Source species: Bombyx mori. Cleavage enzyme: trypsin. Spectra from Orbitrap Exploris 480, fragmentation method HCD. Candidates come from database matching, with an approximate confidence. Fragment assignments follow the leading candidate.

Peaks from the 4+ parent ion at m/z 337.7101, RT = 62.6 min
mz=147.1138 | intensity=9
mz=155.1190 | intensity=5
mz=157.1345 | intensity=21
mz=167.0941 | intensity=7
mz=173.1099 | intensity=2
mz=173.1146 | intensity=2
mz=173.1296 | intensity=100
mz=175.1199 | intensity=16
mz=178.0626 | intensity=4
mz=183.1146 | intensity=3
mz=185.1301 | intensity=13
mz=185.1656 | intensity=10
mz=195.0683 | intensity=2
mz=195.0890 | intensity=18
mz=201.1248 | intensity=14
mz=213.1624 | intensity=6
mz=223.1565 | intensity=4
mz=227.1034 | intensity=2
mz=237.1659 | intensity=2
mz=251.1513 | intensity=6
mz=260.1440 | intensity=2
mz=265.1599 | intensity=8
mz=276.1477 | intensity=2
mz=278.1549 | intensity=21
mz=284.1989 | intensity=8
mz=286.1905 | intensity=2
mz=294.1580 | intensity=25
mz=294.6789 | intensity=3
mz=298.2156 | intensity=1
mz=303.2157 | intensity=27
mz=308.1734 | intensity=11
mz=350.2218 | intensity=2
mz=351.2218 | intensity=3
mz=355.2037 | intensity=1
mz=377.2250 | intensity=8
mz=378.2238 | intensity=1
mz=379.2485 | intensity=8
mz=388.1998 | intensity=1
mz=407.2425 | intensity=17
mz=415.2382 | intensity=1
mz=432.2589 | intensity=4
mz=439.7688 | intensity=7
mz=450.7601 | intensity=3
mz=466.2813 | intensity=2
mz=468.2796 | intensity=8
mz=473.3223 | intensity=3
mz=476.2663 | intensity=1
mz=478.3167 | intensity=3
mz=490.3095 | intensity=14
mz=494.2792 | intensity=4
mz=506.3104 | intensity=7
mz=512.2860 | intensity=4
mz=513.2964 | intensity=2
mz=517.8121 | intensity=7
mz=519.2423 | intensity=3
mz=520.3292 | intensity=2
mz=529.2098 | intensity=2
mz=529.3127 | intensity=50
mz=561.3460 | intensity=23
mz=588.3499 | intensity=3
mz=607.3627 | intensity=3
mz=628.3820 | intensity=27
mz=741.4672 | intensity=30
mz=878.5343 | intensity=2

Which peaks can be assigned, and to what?
175.1199	y1
303.2157	y2
432.2589	y3
529.3127	y4
265.1599	y4^2
628.3820	y5
741.4672	y6
878.5343	y7
439.7688	y7^2
468.2796	y8^2
517.8121	y9^2
201.1248	b2
607.3627	b6
286.1905	y2-17
512.2860	y4-17
183.1146	b2-18
173.1296	a2
167.0941	GH-28 internal
185.1656	IV-28 internal
195.0890	GH internal
213.1624	IV internal
223.1565	HL-28 internal
227.1034	PE internal
251.1513	HL internal
294.1580	VGH internal
308.1734	GHL internal
350.2218	HLV internal
407.2425	IVGH internal

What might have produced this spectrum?
  LSIVGHLVPEKR, confident, 99%

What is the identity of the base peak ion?
The peak at m/z 173.1296 is a2: the first 2 residues (LS), charge 1+, minus CO.

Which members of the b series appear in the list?
b2 and b6.

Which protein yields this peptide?
Apolipophorins (A0A8R2AHC4), residues 2335 to 2346; it is shared, with other genes numbering 2.

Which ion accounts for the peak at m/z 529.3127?
m/z 529.3127 is identified as y4, representing the last 4 residues (PEKR), charge 1+.